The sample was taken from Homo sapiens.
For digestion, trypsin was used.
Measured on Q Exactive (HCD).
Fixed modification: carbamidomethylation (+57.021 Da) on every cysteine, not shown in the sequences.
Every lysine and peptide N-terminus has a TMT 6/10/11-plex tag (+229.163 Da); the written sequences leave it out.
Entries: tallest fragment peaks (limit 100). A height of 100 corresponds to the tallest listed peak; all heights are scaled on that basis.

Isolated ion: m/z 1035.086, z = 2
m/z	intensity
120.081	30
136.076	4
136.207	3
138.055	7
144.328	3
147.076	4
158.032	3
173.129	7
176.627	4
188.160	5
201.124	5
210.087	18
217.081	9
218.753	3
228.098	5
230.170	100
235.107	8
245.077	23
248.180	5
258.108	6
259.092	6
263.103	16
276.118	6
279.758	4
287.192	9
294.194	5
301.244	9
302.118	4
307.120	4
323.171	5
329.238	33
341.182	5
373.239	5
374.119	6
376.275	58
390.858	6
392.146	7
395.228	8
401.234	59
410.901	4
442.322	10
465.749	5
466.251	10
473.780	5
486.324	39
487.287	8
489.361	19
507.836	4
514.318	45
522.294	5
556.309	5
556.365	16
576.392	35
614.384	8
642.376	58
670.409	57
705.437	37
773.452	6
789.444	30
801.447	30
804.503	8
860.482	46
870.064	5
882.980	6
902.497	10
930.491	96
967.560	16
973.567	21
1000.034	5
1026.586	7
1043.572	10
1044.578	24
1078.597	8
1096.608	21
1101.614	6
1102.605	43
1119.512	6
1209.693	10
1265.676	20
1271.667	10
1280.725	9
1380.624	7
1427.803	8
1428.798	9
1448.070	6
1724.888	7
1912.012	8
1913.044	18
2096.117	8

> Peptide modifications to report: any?
No, none to report.

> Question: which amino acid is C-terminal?
Residue: lysine (K).

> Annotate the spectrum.
376.275,y_1
489.361,y_2
576.392,y_3
705.437,y_4
804.503,y_5
967.560,y_6
1096.608,y_7
1209.693,y_8
1280.725,y_9
1427.803,y_10
287.192,b_1
401.234,b_2
514.318,b_3
642.376,b_4
789.444,b_5
860.482,b_6
973.567,b_7
1102.605,b_8
1265.676,b_9
1078.597,y_7-H2O
373.239,a_2
486.324,a_3
614.384,a_4
173.129,internal SL-CO
201.124,internal SL
217.081,internal ES
120.081,Imm-F
136.076,Imm-Y
230.170,intact tag
1428.798,y_10 isotope

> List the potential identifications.
GNIQFAIEYVESLK, probability 0.99

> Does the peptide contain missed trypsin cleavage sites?
Zero missed sites.

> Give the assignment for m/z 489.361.
Peak m/z 489.361 -> y_2: the last 2 residues (LK), charge 1+.